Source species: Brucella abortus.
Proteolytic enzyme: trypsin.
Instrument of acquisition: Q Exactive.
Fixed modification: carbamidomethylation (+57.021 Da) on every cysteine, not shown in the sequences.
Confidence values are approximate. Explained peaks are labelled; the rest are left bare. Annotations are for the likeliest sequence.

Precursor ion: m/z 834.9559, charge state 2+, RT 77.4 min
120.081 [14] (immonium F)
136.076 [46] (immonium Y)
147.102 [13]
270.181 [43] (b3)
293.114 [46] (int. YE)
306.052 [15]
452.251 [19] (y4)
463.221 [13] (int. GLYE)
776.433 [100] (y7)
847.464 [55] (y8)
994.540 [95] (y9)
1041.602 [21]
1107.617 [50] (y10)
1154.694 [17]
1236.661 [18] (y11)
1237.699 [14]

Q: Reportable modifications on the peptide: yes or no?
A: No, none to report.

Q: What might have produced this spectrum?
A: VGLYELFAPNIFSAK (99%)